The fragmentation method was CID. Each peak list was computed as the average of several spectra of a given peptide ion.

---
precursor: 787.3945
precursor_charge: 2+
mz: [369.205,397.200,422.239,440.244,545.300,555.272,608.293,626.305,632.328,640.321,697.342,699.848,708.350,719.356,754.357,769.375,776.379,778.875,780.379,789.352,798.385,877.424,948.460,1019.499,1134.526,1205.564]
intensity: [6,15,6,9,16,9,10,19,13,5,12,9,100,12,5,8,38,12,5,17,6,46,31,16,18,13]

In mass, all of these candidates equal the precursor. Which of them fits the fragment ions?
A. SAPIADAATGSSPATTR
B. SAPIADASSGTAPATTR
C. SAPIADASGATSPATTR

A. Per candidate, the matched b and y ions number 16 for A, 10 for B and 11 for C.

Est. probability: 99%
Fragment ions: 545.30 y5+, 632.33 y6+, 719.36 y7+, 776.38 y8+, 877.42 y9+, 948.46 y10+, 1019.50 y11+, 1134.53 y12+, 1205.56 y13+, 708.35 y15++, 369.21 b4+, 440.24 b5+, 555.27 b6+, 626.31 b7+, 697.34 b8+, 798.39 b9+, 422.24 b5-H2O+, 608.29 b7-H2O+, 780.38 b9-H2O+, 778.88 p-NH3++, 397.20 PIAD internal